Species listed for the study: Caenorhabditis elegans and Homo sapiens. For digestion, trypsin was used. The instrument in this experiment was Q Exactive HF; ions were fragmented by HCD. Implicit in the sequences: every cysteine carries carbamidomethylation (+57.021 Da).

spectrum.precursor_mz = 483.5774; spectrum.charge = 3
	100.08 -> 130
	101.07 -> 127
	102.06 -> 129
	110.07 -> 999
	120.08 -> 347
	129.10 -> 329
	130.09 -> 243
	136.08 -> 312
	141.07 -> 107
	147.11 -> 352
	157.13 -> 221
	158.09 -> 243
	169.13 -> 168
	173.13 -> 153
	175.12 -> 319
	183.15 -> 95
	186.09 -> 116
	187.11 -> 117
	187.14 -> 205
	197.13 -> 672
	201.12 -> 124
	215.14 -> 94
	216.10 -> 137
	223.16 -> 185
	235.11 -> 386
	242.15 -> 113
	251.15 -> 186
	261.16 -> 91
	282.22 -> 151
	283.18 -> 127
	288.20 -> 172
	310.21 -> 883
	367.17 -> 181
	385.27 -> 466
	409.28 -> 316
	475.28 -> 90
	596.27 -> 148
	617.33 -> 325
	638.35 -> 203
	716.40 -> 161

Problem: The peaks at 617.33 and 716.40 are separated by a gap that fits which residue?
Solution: Observed 99.07, residue mass 99.07, matched to valine (V).

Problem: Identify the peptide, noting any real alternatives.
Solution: HLSEEHVAEELR (very strong)

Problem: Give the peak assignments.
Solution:
* 102.06 = Imm-E
* 110.07 = Imm-H
* 158.09 = y1-NH3
* 175.12 = y1
* 223.16 = a2
* 251.15 = b2
* 288.20 = y2
* 367.17 = b6++
* 596.27 = b5
* 617.33 = y5
* 716.40 = y6

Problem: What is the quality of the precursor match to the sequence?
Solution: m/z calculated: 483.5758. Resulting error: +3.3 ppm.

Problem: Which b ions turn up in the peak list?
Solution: b2, b5 and b6.

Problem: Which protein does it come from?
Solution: SWI/SNF chromatin remodeling complex subunit swsn-7 (swsn-7, Q09441, Caenorhabditis elegans), residues 965 to 976.